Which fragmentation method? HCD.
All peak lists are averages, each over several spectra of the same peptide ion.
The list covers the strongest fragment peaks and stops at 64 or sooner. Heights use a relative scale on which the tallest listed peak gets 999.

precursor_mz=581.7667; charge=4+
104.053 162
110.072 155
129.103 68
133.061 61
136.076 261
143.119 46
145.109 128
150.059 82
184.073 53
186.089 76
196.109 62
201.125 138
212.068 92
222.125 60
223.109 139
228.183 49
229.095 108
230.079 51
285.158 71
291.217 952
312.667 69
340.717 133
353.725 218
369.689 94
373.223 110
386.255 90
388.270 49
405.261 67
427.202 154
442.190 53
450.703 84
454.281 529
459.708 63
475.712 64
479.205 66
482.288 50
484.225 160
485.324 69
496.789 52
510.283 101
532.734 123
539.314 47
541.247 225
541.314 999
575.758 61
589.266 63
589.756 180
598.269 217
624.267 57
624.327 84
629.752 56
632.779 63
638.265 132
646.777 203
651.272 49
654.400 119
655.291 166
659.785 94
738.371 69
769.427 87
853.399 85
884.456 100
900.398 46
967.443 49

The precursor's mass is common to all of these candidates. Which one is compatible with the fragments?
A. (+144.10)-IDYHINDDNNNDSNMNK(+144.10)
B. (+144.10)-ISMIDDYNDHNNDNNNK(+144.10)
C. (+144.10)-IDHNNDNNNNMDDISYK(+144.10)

(C)

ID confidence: 99%
Ions assigned: Imm-M = 104.053, Imm-H = 110.072, Imm-Y = 136.076, whole tag = 145.109, int(IS) = 201.125, int(NN) = 229.095, int(ND) = 230.079, y1 = 291.217, b4^2 = 312.667, b5^2 = 369.689, b2 = 373.223, b6^2 = 427.202, y2 = 454.281, b7-NH3^2 = 475.712, a3 = 482.288, b7^2 = 484.225, b3 = 510.283, b8-NH3^2 = 532.734, b8^2 = 541.247, y3 = 541.314, b9-H2O^2 = 589.266, b9-NH3^2 = 589.756, b9^2 = 598.269, b4 = 624.327, b10-NH3^2 = 646.777, y4 = 654.400, b10^2 = 655.291, b5 = 738.371, y5 = 769.427, b6 = 853.399, y6 = 884.456, b7 = 967.443